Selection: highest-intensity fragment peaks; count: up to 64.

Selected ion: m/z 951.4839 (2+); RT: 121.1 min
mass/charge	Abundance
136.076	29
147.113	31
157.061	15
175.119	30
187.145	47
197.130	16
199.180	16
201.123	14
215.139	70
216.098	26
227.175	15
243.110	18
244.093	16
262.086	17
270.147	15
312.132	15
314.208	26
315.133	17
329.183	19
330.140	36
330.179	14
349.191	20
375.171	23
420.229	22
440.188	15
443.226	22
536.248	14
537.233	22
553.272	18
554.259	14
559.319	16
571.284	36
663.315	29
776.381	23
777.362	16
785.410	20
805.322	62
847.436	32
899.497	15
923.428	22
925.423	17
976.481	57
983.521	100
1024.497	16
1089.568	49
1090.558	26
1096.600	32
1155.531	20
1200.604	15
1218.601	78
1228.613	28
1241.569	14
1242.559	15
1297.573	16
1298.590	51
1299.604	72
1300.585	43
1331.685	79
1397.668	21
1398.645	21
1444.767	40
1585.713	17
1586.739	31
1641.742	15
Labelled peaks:
147.113,y1
201.123,y2-NH3
243.110,b3
312.132,b4-H2O
315.133,int. NEA
329.183,int. SQL
330.140,b4
349.191,y3
420.229,y4
440.188,b5-H2O
443.226,int. NSQL
553.272,b6-H2O
554.259,b6-NH3
571.284,b6
663.315,y6
847.436,y8
976.481,y9
1089.568,y10
1200.604,y11-H2O
1218.601,y11
1331.685,y12
1444.767,y13
Peptide: GANSQLLEIEALNEAMAK
Match confidence: 0.90
Competing matches: none found
PTMs: none | Calculated monoisotopic mass: 1900.9564 Da | Protein: Centriolin (Cntrl, A2AL36) | Residues: 1071-1088 | Precursor neutral mass: 1900.953 Da

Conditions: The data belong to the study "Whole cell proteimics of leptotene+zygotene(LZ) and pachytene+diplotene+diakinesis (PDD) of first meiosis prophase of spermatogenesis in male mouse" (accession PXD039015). organism=Mus musculus. The proteins underwent trypsin digestion. The spectra come from Q Exactive Plus, and fragmentation was by HCD.